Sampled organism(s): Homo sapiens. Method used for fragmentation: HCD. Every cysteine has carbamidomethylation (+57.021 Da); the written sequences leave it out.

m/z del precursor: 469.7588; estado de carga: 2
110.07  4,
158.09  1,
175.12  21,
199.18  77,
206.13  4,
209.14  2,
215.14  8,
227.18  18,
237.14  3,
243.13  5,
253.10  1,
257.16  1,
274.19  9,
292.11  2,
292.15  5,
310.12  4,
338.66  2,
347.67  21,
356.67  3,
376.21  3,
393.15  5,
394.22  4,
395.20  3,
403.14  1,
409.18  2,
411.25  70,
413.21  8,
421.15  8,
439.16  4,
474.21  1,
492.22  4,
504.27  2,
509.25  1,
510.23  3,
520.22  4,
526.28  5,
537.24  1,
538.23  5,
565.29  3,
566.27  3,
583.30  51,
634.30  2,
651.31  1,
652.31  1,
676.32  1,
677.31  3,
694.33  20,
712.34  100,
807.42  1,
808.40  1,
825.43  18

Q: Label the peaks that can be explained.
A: 175.12 = y1; 274.19 = y2; 411.25 = y3; 526.28 = y4; 583.30 = y5; 292.15 = y5 2+; 712.34 = y6; 356.67 = y6 2+; 825.43 = y7; 413.21 = y7 2+; 227.18 = b2; 158.09 = y1-NH3; 257.16 = y2-NH3; 394.22 = y3-NH3; 509.25 = y4-NH3; 565.29 = y5-H2O; 566.27 = y5-NH3; 694.33 = y6-H2O; 347.67 = y6-H2O 2+; 807.42 = y7-H2O; 808.40 = y7-NH3; 199.18 = a2; 209.14 = HV-CO internal; 215.14 = LE-CO internal; 237.14 = HV internal; 243.13 = LE internal; 253.10 = DH internal; 310.12 = GDH internal; 409.18 = GDHV internal; 439.16 = EGDH internal; 110.07 = imm. H

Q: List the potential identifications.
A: {"LLEGDHVR": "near certain"}

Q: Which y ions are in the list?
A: y1, y2, y3, y4, y5, y6 and y7.

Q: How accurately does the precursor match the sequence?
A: The m/z should be 469.7563 in theory, so the error is +5.2 ppm.